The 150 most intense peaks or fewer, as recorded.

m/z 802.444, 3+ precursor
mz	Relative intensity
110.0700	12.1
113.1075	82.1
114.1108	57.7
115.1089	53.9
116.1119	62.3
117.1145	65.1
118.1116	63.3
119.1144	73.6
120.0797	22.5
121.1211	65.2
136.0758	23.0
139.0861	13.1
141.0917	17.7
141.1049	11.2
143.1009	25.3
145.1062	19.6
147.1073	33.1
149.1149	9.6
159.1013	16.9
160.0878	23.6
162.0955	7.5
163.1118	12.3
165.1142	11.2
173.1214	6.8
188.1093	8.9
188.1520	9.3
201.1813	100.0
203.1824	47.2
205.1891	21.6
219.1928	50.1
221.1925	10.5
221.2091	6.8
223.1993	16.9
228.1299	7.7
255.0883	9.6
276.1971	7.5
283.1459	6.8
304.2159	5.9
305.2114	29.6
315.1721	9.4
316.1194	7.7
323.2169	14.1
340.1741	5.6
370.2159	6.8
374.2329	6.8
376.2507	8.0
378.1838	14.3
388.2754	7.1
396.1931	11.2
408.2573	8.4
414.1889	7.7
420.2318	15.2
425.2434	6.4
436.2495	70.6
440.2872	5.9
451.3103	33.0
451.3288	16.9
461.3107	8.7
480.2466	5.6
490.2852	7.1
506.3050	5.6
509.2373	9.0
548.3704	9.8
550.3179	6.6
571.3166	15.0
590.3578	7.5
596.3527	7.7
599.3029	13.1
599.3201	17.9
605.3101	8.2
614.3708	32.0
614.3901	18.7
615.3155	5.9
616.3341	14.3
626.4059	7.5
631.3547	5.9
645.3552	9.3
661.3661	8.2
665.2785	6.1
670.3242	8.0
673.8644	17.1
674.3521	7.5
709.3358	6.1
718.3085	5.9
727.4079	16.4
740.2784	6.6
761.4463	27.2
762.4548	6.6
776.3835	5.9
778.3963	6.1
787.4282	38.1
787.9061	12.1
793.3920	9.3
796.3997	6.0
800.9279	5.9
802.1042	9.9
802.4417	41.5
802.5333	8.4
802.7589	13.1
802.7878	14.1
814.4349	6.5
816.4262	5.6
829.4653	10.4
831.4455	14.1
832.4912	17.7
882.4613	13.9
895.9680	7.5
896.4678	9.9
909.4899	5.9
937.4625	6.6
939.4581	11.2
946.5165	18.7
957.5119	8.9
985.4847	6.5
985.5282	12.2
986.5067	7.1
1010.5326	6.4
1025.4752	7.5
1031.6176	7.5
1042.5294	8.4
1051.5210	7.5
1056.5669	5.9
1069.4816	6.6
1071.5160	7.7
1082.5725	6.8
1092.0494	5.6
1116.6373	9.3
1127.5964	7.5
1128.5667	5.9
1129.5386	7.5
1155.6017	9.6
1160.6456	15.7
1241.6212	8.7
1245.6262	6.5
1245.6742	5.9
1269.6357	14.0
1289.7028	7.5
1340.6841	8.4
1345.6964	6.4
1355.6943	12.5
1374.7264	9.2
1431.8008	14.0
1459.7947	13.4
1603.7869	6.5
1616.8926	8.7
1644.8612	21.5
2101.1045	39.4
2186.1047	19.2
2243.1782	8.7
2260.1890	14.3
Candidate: (itraq8)-MYK(itraq8)EEGLNAFYK(itraq8), 0.99
Modified residues: an iTRAQ 8-plex tag on the N-terminus, an iTRAQ 8-plex tag on K3 and an iTRAQ 8-plex tag on K12
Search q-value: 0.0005
Protein match: Solute carrier family 25 member 3 (Slc25a3, Q8VEM8)
Location: 202-213
Organism: Mus musculus
Observed mass: 2404.310 Da
Stretches of unproven order: none
Identified fragments: 451.3103 = y1 | 614.3901 = y2 | 761.4463 = y3 | 832.4912 = y4 | 946.5165 = y5 | 1116.6373 = y7 | 1245.6742 = y8 | 1374.7264 = y9 | 985.5282 = y11^2 | 436.2495 = b1 | 599.3201 = b2 | 1031.6176 = b3 | 1160.6456 = b4 | 1289.7028 = b5 | 645.3552 = b5^2 | 673.8644 = b6^2 | 1459.7947 = b7 | 787.4282 = b8^2 | 1644.8612 = b9 | 896.4678 = b10^2 | 550.3179 = y7-NH3^2 | 814.4349 = b9-NH3^2 | 408.2573 = a1 | 571.3166 = a2 | 1616.8926 = a9 | 802.4417 = precursor^3 | 136.0758 = imm(Y) | 305.2114 = cleaved tag | 113.1075 = reporter | 114.1108 = reporter | 115.1089 = reporter | 116.1119 = reporter | 117.1145 = reporter | 118.1116 = reporter | 119.1144 = reporter | 121.1211 = reporter | 762.4548 = y3 13C

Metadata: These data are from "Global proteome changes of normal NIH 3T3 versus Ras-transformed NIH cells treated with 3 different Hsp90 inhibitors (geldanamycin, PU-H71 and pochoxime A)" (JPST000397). Biological source: Mus musculus. The sample: material: cultured fibroblast cells; time: 24 h treatment; medium: DMEM with 10% fetal bovine serum; mixed in run: normal NIH-3T3 and Ras-transformed NIH-3T3 cells treated with vehicle (DMSO), geldanamycin, PU-H71 or pochoxime A. Enzymatic digestion was performed using trypsin. Acquired on TripleTOF 5600.